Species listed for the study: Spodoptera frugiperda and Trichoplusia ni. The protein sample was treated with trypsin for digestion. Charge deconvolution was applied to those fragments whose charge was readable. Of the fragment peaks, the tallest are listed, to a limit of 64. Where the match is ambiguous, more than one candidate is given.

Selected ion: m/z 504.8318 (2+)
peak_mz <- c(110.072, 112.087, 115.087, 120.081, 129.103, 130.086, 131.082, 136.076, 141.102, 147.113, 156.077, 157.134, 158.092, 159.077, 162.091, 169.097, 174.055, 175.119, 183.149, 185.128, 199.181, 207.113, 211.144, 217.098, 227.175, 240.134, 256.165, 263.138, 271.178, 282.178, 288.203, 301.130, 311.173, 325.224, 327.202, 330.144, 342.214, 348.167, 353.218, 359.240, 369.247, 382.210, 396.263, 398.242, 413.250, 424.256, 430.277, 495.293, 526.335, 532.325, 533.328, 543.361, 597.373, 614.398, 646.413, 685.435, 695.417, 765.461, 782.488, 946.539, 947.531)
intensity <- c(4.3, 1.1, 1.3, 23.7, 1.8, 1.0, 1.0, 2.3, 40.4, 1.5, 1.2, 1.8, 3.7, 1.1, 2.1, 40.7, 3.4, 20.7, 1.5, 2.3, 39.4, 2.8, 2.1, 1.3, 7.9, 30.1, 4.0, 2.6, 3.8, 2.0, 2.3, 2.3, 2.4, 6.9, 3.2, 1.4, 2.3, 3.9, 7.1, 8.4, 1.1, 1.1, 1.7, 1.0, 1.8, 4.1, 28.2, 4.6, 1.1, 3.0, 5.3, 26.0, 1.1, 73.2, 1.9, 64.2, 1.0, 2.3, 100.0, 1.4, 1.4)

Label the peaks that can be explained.
782.488 is y8; 614.398 is y6; 685.435 is y7; 169.097 is internal-PA; 141.102 is internal-PA-CO; 199.181 is a2; 240.134 is internal-PAA; 430.277 is y4; 543.361 is y5; 175.119 is y1; 359.240 is y3; 227.175 is b2; 353.218 is internal-LPAA; 495.293 is internal-PAALAA; 424.256 is internal-PAALA; 256.165 is internal-AAL; 271.178 is y2-NH3; 158.092 is y1-NH3; 327.202 is internal-AALA; 342.214 is y3-NH3; 765.461 is y8-NH3; 288.203 is y2; 185.128 is internal-AL; 211.144 is internal-LP; 413.250 is y4-NH3; 157.134 is internal-AL-CO; 183.149 is internal-LP-CO; 597.373 is y6-NH3; 369.247 is internal-LAAL; 112.087 is Imm-R-NH3; 526.335 is y5-NH3

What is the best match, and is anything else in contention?
LLPAALAALR - 0.99

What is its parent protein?
LOW QUALITY PROTEIN: eIF-2-alpha kinase activator GCN1 (LOC118266886, A0A9R0EI93, Spodoptera frugiperda), residues 874 to 883; it is shared, with other genes numbering 1.

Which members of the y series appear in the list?
y1, y2, y3, y4, y5, y6, y7 and y8.

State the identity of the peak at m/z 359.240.
That's y3 at m/z 359.240, in other words the last 3 residues (ALR), charge 1+.